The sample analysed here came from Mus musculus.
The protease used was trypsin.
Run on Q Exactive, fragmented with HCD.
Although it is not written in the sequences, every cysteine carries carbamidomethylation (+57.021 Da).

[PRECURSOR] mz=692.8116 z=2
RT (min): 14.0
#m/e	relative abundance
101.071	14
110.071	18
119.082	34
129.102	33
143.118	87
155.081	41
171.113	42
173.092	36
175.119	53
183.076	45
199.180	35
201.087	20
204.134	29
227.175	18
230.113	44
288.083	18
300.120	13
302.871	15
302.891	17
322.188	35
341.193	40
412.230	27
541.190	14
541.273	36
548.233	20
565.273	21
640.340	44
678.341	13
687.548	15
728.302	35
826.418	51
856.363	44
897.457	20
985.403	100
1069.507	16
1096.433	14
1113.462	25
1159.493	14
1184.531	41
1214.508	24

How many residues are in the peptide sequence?
Its length is 11 residues.

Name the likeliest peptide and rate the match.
{"GITQEQM[+31.9898]NEFR": "very likely"}

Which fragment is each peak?
- imm(Q), 101.071
- a(2), 143.118
- b(2), 171.113
- y(1), 175.119
- y(2), 322.188
- y(8)-H2O(2+), 548.233
- y(4), 565.273
- y(5), 728.302
- y(6), 856.363
- y(7), 985.403
- y(8)-NH3, 1096.433
- y(8), 1113.462
- y(9), 1214.508

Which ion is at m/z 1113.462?
The ion observed at m/z 1113.462 is y(8). It represents the last 8 residues (QEQMNEFR), charge 1+.

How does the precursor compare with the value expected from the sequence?
The error is -0.2 ppm, given a calculated m/z of 692.8117.

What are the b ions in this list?
b2.